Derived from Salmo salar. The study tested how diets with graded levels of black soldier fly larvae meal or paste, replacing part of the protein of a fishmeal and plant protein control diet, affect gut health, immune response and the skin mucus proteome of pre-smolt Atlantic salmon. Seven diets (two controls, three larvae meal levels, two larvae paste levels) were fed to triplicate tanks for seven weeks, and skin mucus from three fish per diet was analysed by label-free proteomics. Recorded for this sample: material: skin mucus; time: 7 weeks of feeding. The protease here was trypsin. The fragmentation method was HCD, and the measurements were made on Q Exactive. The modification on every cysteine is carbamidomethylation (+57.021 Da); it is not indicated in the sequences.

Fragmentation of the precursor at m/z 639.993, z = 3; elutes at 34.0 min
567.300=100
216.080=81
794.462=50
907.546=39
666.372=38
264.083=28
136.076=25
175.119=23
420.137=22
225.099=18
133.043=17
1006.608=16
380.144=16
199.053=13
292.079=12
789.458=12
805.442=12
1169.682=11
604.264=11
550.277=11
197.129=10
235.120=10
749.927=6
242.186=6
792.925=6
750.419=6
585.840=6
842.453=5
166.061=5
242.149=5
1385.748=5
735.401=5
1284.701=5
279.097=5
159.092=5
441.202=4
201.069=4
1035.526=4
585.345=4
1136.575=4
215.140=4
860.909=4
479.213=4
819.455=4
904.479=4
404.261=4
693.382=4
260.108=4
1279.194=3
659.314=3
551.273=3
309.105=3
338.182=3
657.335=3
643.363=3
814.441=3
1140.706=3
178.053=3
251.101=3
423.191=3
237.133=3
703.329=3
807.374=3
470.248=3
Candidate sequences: {"CMQLTDYVIKVPHSAR": "99%"}
Modified residues: only the fixed ones; Formula: C83H136N24O24S2; Theoretical neutral mass: 1916.9601 Da; Intensity explained: 67%; Cleavages seen: 12 of 15; Observed mass: 1916.957 Da; Order not shown by the fragments: C1-M2, H13-A15
Fragment annotation:
- a1, 133.043
- immonium Y, 136.076
- y1, 175.119
- int(VP), 197.129
- int(LT), 215.140
- int(PH), 235.120
- int(QL), 242.149
- int(IK), 242.186
- int(DY-CO), 251.101
- int(MQ), 260.108
- a2, 264.083
- int(DY), 279.097
- b2, 292.079
- int(TDY), 380.144
- b3, 420.137
- y4, 470.248
- int(TDYV), 479.213
- y5-NH3, 550.277
- y5, 567.300
- y10 2+, 585.345
- y6, 666.372
- y12 2+, 693.382
- y13 2+, 749.927
- y7, 794.462
- y14-NH3 2+, 805.442
- y8, 907.546
- y9, 1006.608
- y10, 1169.682
- y11, 1284.701
- y12, 1385.748
Another precursor seems to contribute: SHLNFWTMDGNTLTKR [z=3] - b2 225.099, b3 338.182, y3 404.261, y7 789.458, y8 904.479, y9 1035.526, y10 1136.575